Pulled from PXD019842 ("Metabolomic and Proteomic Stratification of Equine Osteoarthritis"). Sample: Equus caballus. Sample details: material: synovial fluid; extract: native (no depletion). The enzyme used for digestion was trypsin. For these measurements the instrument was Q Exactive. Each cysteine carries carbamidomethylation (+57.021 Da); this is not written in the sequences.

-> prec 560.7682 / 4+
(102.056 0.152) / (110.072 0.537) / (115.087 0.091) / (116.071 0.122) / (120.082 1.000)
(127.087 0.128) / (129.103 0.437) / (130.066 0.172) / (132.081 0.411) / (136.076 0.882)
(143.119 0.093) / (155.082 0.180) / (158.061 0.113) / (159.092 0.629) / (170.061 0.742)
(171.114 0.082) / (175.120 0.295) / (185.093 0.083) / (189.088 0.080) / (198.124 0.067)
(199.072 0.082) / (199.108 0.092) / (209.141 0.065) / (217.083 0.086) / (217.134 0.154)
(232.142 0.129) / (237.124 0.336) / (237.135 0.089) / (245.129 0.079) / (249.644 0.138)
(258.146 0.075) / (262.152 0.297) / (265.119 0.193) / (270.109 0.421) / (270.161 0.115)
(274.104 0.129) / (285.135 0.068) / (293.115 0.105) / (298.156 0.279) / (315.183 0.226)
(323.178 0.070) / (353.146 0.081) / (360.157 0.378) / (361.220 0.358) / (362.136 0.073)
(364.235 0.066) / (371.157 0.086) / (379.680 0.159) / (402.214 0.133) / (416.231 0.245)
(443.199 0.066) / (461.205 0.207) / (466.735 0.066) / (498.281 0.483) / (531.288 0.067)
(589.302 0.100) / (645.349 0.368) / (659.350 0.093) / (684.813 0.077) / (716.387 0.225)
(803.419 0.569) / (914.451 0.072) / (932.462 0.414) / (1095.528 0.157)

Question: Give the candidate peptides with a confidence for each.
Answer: WKTPFDPGDTYESAFHVSR, 0.99

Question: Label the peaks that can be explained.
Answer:
120.08	immonium F
136.08	immonium Y
159.09	immonium W
803.42	y7
110.07	immonium H
498.28	y4
270.11	internal DPG
932.46	y8
360.16	internal PFD
645.35	y5
361.22	y3
237.12	internal TY-CO
262.15	y2
175.12	y1
298.16	b2-NH3
416.23	b3
315.18	b2
716.39	y6
461.21	internal TPFD
265.12	internal TY
155.08	internal PG
379.68	b6-NH3(2+)
1095.53	y9
217.13	internal PF-CO
102.06	immonium E
249.64	y4(2+)
402.21	y7(2+)
274.10	internal GDT
127.09	internal PG-CO
293.12	internal YE
199.11	internal TP
237.14	internal HV
217.08	internal DT
371.16	internal PGDT
199.07	internal DT-H2O
171.11	internal TP-CO
189.09	internal DT-CO
245.13	internal PF
684.81	y12(2+)
914.45	y8-H2O
323.18	y5(2+)
285.14	internal FH
466.74	y8(2+)
209.14	internal HV-CO

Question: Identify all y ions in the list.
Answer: y1, y2, y3, y4, y5, y6, y7, y8, y9 and y12.